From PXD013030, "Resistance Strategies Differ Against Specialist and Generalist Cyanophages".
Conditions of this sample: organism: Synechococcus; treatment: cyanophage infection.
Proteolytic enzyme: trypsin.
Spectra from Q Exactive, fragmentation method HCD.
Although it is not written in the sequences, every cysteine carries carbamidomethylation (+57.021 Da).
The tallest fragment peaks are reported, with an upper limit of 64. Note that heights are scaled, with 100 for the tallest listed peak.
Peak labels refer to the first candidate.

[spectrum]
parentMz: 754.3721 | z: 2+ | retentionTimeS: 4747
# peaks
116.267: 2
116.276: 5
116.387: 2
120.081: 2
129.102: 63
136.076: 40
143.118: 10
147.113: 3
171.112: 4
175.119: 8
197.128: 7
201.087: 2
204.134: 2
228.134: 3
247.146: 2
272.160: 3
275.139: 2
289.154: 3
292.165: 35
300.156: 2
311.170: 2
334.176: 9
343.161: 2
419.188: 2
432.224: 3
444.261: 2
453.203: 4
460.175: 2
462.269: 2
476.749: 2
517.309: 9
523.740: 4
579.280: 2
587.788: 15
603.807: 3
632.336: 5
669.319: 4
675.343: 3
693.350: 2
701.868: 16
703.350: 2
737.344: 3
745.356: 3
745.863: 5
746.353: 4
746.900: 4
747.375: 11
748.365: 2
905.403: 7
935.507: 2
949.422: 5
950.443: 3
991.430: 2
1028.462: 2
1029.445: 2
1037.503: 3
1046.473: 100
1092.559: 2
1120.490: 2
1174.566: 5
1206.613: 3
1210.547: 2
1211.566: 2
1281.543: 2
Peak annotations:
Y immonium: 136.076
a2: 143.118
b2: 171.112
y1: 175.119
internal YK: 292.165
b3: 334.176
b4-H2O: 444.261
b4: 462.269
y4: 517.309
y9^2: 523.740
y10-NH3^2: 579.280
y10^2: 587.788
y5: 632.336
y11^2: 669.319
prec-NH3^2: 745.863
y8: 949.422
b9: 991.430
y9-H2O: 1028.462
y9-NH3: 1029.445
y9: 1046.473
y10: 1174.566
Best hit: GLYKPSDDDQLTR
Posterior probability: 99%
Could also be: none close
Modified residues: none | Theoretical neutral mass: 1506.7314 Da | Mass error: -1.2 ppm | Matched intensity: 57% | Residues the ladder does not order: G1-L2, S6-D8, Q10-T12